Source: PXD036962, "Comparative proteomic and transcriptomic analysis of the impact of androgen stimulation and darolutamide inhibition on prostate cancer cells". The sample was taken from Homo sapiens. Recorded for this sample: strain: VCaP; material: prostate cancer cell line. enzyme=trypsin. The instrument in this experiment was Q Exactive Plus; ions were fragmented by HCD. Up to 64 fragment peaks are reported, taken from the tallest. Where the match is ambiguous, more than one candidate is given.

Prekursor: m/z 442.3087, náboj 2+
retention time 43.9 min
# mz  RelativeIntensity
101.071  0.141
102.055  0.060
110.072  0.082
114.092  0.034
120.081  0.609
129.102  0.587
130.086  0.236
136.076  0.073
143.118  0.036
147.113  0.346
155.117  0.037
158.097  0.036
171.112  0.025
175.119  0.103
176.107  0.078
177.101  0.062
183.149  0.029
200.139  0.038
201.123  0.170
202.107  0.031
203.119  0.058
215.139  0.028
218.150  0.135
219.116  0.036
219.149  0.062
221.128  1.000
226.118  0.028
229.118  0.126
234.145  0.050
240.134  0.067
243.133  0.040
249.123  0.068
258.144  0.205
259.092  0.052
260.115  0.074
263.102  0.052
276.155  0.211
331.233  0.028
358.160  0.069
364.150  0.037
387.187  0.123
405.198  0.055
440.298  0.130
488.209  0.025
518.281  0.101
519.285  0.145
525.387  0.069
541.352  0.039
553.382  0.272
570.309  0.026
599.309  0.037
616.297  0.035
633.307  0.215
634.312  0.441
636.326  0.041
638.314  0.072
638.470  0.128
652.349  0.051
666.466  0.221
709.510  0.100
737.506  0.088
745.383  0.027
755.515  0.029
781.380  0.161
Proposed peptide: RALVILAK
Probability correct: 60%
Other contenders: anything else - 40%
Fragment matches: {"129.102": "y1-H2O", "147.113": "y1", "553.382": "b5", "130.086": "y1-NH3", "666.466": "b6", "201.123": "y2-NH3", "218.150": "y2", "440.298": "b4", "638.470": "a6", "709.510": "a7", "737.506": "b7", "525.387": "a5", "200.139": "y2-H2O", "331.233": "y3"}